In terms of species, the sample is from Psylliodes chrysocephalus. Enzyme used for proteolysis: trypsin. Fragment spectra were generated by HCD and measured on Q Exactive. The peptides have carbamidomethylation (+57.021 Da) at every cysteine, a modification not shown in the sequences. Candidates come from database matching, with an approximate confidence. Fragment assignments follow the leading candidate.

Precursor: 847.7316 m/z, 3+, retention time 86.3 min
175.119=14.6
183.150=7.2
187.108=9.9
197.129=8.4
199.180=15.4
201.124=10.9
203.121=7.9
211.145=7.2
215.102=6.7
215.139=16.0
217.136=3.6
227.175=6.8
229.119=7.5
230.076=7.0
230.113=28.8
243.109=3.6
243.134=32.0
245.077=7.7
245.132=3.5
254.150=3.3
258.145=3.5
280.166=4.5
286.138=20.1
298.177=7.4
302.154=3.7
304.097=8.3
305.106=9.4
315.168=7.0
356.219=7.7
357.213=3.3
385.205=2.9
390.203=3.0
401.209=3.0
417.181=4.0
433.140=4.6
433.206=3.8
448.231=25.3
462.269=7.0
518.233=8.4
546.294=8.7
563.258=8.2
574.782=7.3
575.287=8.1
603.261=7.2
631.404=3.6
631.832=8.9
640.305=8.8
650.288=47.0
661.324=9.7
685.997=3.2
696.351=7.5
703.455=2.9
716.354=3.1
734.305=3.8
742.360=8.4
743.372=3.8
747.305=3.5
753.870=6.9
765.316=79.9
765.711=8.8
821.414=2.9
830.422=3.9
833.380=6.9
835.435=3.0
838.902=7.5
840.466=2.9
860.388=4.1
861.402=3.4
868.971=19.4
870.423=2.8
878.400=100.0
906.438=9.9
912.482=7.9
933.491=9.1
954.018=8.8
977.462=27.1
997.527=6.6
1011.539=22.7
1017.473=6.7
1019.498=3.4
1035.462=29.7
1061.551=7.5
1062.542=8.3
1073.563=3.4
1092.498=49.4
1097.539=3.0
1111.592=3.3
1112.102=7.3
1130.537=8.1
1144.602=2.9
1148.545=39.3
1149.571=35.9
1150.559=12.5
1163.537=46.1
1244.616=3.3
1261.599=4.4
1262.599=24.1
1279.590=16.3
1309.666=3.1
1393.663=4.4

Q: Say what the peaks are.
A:
- 175.12: y1 +R
- 448.23: y3 +SW
- 563.26: y4 +D
- 650.29: y5 +S
- 765.32: y6 +D
- 878.40: y7 +I
- 977.46: y8 +V
- 1092.50: y9 +D
- 1163.54: y10 +A
- 1262.60: y11 +V
- 753.87: y13(2+) +LM
- 243.13: b2 +IE
- 390.20: b3 +F
- 546.29: b5 +GV
- 661.32: b6 +D
- 1035.46: b10
- 1148.55: b11 +L
- 1279.59: b12 +M
- 747.31: y6-H2O
- 860.39: y7-H2O
- 1130.54: b11-H2O
- 215.14: a2
- 187.11: internal VD-CO
- 201.12: internal ID-CO
- 215.10: internal VD
- 217.14: internal LM-CO
- 229.12: internal ID
- 245.13: internal LM
- 286.14: internal VAD
- 302.15: internal MVA
- 385.21: internal VADV
- 417.18: internal MVAD
- 433.21: internal EFGV

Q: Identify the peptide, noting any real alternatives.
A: IEFGVDSTGELMVADVIDSDSWR
Reliability: 0.99

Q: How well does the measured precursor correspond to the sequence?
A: The calculated m/z equals 847.7320; accordingly, the error equals -0.4 ppm.

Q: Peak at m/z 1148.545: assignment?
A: That's b11 at m/z 1148.545, in other words the first 11 residues (IEFGVDSTGEL), charge 1+.